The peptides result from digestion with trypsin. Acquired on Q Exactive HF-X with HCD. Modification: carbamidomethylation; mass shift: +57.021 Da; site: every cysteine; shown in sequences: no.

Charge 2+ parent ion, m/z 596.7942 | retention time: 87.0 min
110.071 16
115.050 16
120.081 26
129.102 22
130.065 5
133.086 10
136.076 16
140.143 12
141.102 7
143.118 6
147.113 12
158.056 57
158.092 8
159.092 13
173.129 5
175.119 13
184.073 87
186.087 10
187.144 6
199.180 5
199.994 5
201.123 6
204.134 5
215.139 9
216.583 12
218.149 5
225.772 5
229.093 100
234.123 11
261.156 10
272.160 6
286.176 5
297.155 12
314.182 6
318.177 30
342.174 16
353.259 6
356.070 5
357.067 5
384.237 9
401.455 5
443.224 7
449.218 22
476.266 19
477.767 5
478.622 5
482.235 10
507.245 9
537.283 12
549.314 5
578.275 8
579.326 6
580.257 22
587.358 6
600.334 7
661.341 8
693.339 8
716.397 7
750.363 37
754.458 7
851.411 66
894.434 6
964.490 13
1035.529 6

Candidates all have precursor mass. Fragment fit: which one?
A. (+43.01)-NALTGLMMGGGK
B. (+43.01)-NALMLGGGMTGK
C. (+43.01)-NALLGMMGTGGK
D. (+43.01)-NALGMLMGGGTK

Answer: A
A count of matched b and y ions gives 15 for A, 8 for B, 9 for C and 7 for D.

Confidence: 90%
Ion assignments:
b2 229.093
y9 851.411
b1 158.056
y8 750.363
y4 318.177
y6 580.257
y1-18 129.102
y5 449.218
b3 342.174
int. GG 115.050
y10 964.490
y1 147.113
y3 261.156
b5-18 482.235
int. LT 215.139
y7 693.339
b4 443.224
y11 1035.529
a3 314.182
int. LTG 272.160
int. LT-28 187.144
y2 204.134
int. ALT 286.176